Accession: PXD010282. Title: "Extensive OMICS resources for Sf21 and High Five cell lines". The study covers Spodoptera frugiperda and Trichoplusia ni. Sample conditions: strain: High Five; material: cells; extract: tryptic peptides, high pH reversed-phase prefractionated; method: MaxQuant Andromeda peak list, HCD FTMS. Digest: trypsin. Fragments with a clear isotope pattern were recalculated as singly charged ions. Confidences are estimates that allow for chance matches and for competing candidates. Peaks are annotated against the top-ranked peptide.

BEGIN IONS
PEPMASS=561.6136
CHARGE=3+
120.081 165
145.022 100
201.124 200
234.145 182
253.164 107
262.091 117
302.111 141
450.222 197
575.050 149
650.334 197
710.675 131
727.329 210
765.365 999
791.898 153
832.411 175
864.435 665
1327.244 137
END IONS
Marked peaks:
* 234.15 = y(2)+ +SK
* 450.22 = y(4)+ +SE
* 650.33 = y(6)+ +SL
* 765.37 = y(7)+ +D
* 864.44 = y(8)+ +V
* 302.11 = b(2)+ +WD
* 201.12 = int SL
* 120.08 = Imm-F
Peptide: WDLGSFLVDSLSESK
Conf.: fairly high
PTMs: none | Molecular formula: C76H115N17O26 | Error: -0.6 ppm | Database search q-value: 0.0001 | Protein: Flavin reductase (NADPH) (LOC113504959, A0A7E5WRL5) | Residues: 179-193 | Taxon: Trichoplusia ni | Measured neutral mass: 1681.819 Da | Stretches of unproven order: W1-D2, L3-L7, S10-L11, S12-E13, S14-K15